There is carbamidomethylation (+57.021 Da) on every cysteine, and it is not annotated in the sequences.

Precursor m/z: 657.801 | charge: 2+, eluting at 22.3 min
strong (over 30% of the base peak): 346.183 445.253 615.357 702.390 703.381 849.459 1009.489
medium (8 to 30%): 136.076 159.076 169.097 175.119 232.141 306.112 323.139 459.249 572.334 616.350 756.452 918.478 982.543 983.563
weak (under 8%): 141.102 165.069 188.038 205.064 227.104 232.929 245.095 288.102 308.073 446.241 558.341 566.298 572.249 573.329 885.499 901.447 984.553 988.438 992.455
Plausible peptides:
1. TGM(+15.99)CFSGLVNGR - high, 99%
Mods: oxidation on M3
Molecular formula: C53H87N17O18S2
Monoisotopic mass: 1313.5856 Da
Share of listed intensity explained: 65%
Backbone bonds with an ion: 10 of 11
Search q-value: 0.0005
Protein match: Fibrillin-2 (FBN2, P35556)
Location: 363-374
Taxon: Homo sapiens
Precursor neutral mass: 1313.587 Da
Order taken from the database: T1-G2
Matched peaks: {"y1": 175.119, "y2": 232.141, "y3": 346.183, "y4": 445.253, "y5": 558.341, "y6": 615.357, "y7": 702.390, "y8": 849.459, "y9": 1009.489, "b2": 159.076, "b3": 306.112, "y9-NH3": 992.455, "b3-H2O": 288.102, "GM(+15.99) internal": 205.064, "M(+15.99)C internal": 308.073}

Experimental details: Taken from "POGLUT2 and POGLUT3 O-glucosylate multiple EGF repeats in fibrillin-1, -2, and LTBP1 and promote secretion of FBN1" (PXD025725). The sample derives from Homo sapiens. The study maps O-glucosylation of EGF repeats on fibrillin-1, fibrillin-2 and LTBP1 by the O-glucosyltransferases POGLUT2 and POGLUT3. Endogenous FBN1 immunoprecipitated from primary dermal fibroblast medium and recombinant protein fragments expressed in wild-type or POGLUT2/3 double-knockout HEK293T cells were digested and analysed by LC-MS/MS to find and quantify modified peptides. The sample: strain: HEK293T; material: recombinant protein purified from conditioned medium; genotype: wild type; protein: FBN2 N-terminal fragment. The proteins were cleaved with trypsin. Fragmentation by HCD; spectra measured on Q Exactive.